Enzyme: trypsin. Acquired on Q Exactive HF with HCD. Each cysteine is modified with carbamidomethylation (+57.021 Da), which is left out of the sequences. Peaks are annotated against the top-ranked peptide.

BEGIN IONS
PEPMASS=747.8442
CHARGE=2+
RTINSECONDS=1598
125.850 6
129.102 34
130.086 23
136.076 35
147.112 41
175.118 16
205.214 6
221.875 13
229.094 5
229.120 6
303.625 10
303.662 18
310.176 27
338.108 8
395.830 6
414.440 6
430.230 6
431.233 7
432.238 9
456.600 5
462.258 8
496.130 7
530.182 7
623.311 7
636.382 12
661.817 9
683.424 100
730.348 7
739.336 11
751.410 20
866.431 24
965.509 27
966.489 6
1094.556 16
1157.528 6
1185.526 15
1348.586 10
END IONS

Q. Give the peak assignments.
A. {"147.112": "y1", "310.176": "y2", "636.382": "y5", "751.410": "y6", "866.431": "y7", "965.509": "y8", "1094.556": "y9", "661.817": "y11²⁺", "530.182": "b5", "1185.526": "b11", "1348.586": "b12", "129.102": "y1-H2O", "130.086": "y1-NH3", "739.336": "precursor-NH3²⁺", "229.094": "internal-NN", "229.120": "internal-EV", "136.076": "Y immonium"}

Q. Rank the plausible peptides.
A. GDNNEVDDRGLYK - high

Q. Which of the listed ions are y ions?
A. y1, y2, y5, y6, y7, y8, y9 and y11.

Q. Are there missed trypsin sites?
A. 1; cleavage was missed after R9.

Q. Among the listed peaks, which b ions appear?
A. b5, b11 and b12.

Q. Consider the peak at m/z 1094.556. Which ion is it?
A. The ion y9 accounts for m/z 1094.556: the last 9 residues (EVDDRGLYK), charge 1+.